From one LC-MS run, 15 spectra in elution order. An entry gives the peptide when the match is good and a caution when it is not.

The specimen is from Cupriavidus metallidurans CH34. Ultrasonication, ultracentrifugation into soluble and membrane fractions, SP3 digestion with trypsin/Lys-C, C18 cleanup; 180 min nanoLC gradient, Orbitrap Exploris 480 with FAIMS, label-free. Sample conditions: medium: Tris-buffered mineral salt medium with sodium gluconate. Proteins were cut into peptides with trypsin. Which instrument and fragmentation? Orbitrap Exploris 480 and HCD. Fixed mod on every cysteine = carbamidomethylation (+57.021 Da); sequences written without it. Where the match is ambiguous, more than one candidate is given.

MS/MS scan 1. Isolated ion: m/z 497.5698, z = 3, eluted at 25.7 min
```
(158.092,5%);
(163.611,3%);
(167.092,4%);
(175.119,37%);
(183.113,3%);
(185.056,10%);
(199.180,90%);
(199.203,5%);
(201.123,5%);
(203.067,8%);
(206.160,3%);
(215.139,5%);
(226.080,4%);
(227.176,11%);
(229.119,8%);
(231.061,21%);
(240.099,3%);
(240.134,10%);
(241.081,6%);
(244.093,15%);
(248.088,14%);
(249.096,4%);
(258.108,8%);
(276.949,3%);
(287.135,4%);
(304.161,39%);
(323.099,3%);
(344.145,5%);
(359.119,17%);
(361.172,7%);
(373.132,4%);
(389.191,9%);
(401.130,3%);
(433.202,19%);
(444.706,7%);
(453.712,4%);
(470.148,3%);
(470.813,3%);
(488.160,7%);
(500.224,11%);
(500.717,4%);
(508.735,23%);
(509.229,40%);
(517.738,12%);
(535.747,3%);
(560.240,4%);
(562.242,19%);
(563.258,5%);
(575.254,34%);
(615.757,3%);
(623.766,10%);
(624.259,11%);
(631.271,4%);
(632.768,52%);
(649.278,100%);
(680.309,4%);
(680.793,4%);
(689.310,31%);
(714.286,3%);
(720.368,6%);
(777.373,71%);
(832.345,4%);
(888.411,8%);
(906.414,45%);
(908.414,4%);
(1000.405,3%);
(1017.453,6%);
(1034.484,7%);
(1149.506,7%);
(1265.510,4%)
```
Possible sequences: not identified

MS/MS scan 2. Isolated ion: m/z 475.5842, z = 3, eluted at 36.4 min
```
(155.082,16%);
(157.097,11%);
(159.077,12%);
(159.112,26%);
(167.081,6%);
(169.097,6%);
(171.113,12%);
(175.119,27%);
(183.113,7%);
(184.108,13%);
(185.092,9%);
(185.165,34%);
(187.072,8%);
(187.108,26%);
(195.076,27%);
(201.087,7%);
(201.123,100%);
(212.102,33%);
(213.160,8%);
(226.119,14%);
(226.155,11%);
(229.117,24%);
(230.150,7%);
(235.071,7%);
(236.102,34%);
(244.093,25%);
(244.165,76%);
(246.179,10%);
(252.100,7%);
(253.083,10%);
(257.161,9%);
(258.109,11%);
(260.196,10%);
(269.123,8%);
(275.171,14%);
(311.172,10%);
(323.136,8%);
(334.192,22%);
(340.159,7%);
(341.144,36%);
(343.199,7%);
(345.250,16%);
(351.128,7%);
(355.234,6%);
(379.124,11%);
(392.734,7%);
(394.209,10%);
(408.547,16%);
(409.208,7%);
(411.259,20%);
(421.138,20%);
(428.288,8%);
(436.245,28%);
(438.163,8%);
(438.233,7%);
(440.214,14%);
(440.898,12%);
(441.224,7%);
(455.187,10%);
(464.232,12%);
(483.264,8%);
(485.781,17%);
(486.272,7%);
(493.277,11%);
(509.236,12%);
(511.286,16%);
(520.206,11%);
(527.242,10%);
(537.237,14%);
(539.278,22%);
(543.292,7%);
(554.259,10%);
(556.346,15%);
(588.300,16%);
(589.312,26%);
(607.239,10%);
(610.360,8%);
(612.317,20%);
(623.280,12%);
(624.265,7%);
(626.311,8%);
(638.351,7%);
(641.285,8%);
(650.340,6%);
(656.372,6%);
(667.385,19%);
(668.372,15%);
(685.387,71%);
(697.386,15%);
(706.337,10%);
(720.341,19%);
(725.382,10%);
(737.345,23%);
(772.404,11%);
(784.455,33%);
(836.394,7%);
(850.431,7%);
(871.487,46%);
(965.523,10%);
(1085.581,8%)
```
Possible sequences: no confident match

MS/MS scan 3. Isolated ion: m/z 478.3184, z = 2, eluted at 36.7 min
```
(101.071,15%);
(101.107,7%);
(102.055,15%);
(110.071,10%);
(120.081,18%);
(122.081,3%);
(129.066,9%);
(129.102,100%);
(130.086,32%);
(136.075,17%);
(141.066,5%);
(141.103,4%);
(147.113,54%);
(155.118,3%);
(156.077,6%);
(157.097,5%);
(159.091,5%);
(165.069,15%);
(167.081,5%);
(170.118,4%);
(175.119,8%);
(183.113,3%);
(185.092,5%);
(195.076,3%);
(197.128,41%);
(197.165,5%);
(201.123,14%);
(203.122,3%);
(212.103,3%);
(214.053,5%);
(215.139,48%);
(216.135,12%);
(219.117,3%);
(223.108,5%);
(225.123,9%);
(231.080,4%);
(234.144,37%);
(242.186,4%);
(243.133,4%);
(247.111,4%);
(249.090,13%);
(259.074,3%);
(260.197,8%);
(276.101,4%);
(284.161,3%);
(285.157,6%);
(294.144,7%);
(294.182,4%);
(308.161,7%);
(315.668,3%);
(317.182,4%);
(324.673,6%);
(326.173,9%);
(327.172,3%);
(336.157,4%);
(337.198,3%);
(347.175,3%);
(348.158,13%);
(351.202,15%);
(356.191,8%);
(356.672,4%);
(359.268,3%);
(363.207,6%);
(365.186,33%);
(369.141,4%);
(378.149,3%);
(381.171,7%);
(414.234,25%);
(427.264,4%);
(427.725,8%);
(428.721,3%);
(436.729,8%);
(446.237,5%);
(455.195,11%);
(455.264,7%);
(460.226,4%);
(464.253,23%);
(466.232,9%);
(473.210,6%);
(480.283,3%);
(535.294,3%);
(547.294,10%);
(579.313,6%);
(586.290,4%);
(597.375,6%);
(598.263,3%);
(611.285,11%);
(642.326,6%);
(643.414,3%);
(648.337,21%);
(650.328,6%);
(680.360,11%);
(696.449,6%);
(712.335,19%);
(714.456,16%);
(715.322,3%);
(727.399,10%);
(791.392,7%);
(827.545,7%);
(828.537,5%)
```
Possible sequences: not identified

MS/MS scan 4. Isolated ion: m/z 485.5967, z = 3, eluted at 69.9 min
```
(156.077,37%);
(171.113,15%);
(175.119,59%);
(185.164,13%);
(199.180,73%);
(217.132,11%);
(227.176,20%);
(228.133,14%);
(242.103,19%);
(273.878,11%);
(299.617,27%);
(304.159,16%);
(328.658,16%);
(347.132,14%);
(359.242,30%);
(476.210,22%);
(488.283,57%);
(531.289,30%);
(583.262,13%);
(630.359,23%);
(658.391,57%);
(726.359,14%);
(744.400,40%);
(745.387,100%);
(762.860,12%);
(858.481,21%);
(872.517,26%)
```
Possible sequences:
#1 VSQHMTIGLEAIR (85%)
Elemental formula: C62H107N19O19S
Monoisotopic mass: 1453.7711 Da
Error: -2.0 ppm
From protein: AMP nucleosidase (amn, Q1LAT2)
Position in protein: 460-472
Protein's organism: Cupriavidus metallidurans
Fragment ions: 175.119: y1 | 359.242: y3 | 488.283: y4 | 583.262: b5 | 658.391: y6 | 872.517: y8

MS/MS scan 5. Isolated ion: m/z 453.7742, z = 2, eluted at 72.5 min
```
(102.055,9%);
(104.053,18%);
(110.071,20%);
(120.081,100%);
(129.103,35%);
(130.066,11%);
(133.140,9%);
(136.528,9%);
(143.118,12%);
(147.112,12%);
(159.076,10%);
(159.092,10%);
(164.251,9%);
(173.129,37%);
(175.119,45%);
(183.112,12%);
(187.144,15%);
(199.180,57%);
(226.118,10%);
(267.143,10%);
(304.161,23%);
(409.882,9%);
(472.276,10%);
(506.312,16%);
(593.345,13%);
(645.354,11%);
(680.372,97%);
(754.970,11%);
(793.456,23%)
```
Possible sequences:
#1 LLSSAFIR (98%)
Elemental formula: C42H71N11O11
Monoisotopic mass: 905.5335 Da
Error: +0.4 ppm
From protein: NRDE family protein (Rmet_1832, Q1LMB5)
Position in protein: 222-229
Protein's organism: Cupriavidus metallidurans
Fragment ions: 120.081: immonium F | 159.076: internal-SA | 175.119: y1 | 199.180: a2 | 472.276: b5 | 506.312: y4 | 593.345: y5 | 680.372: y6 | 793.456: y7

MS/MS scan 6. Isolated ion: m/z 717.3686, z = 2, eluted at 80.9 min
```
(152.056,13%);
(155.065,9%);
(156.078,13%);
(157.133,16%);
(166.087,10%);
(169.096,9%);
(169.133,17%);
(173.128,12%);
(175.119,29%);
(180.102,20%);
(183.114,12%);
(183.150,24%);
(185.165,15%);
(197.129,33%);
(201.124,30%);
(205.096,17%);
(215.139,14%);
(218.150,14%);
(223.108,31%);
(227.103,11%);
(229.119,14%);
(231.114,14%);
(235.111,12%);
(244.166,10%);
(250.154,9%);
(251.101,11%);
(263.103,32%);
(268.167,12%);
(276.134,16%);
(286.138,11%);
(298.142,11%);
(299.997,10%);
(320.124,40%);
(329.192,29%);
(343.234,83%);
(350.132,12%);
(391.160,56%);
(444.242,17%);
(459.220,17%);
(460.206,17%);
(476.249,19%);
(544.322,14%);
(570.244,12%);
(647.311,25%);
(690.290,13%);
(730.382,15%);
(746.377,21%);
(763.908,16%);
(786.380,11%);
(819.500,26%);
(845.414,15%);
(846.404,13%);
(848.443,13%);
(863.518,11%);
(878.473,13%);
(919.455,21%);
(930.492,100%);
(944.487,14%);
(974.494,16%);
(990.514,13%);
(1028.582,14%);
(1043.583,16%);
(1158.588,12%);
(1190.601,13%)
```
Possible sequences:
#1 AGFDIGSSDLQPVK (55%)
Fragment ions: 276.134: b3 | 286.138: internal-DIG | 320.124: internal-GFD | 343.234: y3 | 391.160: b4 | 930.492: y9 | 1043.583: y10 | 1158.588: y11

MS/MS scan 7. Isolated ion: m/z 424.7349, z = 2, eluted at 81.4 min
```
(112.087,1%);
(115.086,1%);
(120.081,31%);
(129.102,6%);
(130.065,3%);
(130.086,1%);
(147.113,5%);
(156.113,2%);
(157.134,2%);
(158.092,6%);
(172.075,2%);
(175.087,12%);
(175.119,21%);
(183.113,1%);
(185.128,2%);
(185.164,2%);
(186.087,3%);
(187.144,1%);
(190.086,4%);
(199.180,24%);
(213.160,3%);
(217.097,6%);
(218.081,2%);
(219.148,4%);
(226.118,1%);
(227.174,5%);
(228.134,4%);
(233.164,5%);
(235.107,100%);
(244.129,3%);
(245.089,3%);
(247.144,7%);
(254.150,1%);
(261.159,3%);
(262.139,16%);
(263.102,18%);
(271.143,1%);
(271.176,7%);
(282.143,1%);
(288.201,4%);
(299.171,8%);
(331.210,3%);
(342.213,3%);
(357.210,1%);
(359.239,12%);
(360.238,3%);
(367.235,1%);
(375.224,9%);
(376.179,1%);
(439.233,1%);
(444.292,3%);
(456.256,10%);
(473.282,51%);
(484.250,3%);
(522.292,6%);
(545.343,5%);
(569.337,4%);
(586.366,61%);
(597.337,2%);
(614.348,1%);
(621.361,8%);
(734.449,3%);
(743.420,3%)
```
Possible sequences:
#1 DFLNALR (85%)
Elemental formula: C38H61N11O11
Monoisotopic mass: 847.4552 Da
Error: +0.1 ppm
From protein: NAD-dependent epimerase/dehydratase (Rmet_2094, Q1LLK3)
Position in protein: 128-134
Protein's organism: Cupriavidus metallidurans
Fragment ions: 112.087: immonium R-NH3 | 120.081: immonium F | 157.134: internal-AL-CO | 158.092: y1-NH3 | 175.119: y1 | 185.128: internal-AL | 186.087: internal-NA | 228.134: internal-LN | 233.164: internal-FL-CO | 235.107: a2 | 245.089: b2-H2O | 261.159: internal-FL | 263.102: b2 | 271.176: y2-NH3 | 288.201: y2 | 299.171: internal-LNA | 342.213: y3-NH3 | 359.239: y3 | 456.256: y4-NH3 | 473.282: y4 | 569.337: y5-NH3 | 586.366: y5

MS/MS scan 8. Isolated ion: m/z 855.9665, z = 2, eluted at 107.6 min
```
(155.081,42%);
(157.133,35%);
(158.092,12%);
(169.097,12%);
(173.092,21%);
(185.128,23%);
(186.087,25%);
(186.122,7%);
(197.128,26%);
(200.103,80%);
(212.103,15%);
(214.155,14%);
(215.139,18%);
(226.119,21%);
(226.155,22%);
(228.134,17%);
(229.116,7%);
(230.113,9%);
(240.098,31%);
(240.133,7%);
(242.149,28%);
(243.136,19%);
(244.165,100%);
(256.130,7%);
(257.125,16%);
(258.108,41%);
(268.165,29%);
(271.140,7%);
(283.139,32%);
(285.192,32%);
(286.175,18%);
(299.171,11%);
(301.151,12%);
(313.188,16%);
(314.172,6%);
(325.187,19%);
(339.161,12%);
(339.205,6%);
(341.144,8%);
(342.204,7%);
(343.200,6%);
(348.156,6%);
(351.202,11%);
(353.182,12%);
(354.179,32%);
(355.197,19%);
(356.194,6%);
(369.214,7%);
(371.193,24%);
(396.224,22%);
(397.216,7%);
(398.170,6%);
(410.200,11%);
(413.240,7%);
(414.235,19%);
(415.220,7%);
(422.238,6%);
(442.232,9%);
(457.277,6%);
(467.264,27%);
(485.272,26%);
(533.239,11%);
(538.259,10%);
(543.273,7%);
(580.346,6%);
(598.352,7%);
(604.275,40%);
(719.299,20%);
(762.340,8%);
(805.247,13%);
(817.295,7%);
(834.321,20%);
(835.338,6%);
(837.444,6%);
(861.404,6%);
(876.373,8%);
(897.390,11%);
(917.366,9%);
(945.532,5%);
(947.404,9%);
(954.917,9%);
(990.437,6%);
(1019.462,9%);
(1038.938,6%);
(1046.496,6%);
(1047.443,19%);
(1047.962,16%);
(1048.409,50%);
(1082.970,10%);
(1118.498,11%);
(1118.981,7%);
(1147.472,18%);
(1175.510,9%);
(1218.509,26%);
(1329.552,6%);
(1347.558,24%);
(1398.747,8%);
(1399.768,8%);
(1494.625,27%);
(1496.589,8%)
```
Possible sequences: not identified

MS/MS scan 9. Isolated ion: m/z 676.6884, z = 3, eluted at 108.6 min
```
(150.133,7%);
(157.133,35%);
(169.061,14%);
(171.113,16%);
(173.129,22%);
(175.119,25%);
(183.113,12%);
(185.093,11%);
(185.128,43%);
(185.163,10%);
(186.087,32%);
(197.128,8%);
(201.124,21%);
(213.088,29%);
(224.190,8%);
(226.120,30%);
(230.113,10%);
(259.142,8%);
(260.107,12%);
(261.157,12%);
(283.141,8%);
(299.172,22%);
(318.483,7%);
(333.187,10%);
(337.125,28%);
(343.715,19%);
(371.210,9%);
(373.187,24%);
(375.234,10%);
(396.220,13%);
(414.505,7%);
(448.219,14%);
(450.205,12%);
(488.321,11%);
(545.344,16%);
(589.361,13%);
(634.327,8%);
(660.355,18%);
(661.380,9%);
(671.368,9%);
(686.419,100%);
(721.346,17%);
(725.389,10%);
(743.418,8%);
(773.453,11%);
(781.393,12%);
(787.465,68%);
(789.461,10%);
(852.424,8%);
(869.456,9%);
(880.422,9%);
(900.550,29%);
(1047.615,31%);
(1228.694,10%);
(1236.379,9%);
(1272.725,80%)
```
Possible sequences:
#1 GQLTIHFASNDALDGVLTR (90%)
Elemental formula: C88H142N26O29
Monoisotopic mass: 2027.0436 Da
Error: -0.1 ppm
From protein: Exonuclease involved in chromosome partitioning ParB (parB, Q1LHK1)
Position in protein: 274-292
Protein's organism: Cupriavidus metallidurans
Fragment ions: 169.061: b2-NH3 | 175.119: y1 | 186.087: b2 | 259.142: y2-NH3 | 299.172: b3 | 488.321: y4 | 545.344: y5 | 773.453: y7

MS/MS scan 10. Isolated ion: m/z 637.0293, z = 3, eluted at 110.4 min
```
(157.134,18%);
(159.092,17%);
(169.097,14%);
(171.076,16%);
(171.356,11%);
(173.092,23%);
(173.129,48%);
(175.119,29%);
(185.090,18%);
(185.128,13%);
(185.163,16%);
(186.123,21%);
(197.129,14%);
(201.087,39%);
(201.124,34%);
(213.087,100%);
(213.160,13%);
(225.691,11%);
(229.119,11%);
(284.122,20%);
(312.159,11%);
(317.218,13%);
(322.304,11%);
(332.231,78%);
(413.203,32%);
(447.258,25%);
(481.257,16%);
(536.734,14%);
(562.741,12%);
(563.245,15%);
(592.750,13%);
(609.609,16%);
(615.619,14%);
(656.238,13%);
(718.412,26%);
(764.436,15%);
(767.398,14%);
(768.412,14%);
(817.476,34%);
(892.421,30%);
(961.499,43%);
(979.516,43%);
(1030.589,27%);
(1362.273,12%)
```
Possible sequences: unidentified

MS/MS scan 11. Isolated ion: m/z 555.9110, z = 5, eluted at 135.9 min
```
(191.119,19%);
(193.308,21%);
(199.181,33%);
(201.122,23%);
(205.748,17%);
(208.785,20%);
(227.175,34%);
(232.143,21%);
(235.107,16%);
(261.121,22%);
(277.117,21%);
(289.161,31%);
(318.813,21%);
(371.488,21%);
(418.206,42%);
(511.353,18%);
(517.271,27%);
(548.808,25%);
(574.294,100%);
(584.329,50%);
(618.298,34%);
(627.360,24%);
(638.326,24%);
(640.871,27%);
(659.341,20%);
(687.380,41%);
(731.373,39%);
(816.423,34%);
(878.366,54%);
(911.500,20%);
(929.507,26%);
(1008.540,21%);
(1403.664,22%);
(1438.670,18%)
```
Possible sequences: not identified

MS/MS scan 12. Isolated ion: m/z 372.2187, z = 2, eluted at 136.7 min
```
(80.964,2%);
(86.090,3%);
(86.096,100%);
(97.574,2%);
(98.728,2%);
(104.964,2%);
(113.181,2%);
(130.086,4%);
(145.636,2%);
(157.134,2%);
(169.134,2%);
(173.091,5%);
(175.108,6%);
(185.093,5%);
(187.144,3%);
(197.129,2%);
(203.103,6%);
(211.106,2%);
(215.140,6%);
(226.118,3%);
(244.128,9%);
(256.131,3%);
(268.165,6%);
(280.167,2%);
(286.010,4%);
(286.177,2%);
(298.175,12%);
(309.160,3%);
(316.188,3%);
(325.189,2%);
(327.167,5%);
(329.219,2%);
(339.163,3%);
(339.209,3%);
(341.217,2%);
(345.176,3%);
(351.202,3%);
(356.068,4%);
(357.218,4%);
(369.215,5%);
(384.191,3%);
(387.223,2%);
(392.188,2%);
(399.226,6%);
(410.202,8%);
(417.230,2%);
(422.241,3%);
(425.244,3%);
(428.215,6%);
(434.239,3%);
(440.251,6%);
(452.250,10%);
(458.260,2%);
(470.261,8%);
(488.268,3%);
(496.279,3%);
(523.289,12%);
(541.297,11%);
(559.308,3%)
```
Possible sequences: none found

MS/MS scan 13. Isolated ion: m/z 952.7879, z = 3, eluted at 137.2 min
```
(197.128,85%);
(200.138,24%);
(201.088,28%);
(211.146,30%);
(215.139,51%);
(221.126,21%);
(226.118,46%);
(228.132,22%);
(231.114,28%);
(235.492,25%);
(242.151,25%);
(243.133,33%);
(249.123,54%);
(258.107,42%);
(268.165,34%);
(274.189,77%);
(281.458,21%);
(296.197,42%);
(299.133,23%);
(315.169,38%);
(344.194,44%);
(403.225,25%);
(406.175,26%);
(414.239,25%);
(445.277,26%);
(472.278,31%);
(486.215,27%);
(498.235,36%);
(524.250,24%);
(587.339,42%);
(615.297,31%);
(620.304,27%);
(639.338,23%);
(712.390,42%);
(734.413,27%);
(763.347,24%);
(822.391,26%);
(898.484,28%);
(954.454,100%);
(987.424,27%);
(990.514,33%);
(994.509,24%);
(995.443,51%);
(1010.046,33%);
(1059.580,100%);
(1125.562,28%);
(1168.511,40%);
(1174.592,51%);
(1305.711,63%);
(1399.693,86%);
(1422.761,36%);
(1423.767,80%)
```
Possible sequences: no confident match

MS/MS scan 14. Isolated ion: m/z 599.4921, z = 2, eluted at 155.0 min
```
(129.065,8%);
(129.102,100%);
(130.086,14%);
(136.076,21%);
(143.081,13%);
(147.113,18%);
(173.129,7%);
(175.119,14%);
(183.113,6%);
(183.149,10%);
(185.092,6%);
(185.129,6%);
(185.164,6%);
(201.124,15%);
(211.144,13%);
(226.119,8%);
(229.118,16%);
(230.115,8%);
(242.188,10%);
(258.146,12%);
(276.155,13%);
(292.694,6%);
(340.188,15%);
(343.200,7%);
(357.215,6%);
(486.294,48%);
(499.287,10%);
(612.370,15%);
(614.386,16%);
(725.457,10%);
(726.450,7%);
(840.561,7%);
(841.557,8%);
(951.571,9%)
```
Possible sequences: none found
Several fragments fit a peptide of similar m/z: AALKDLLTQLLKPLEK, 3+, precursor 598.71. Ions: 143.081: b2 | 147.113: y1 | 276.155: y2 | 486.294: y4 | 499.287: b5 | 612.370: b6 | 614.386: y5 | 725.457: b7 | 840.561: y7

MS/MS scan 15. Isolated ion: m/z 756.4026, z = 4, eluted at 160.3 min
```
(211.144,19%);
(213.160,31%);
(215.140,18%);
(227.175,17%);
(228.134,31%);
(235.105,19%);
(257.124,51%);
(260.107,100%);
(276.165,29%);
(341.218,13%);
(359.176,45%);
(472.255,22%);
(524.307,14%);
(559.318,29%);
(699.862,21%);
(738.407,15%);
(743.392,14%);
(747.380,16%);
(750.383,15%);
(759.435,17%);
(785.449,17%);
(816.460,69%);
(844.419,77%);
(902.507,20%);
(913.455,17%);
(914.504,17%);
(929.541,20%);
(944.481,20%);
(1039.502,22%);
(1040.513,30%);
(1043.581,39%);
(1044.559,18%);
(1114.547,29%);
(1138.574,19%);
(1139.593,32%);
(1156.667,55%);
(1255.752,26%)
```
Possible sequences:
#1 NAALPILCAGLLTADTVTIGNVPDLQDTR (60%)
Fragment ions: 257.124: b3 | 276.165: y2 | 472.255: y8++ | 844.419: y7 | 1039.502: y9-H2O | 1040.513: y9-NH3 | 1114.547: y10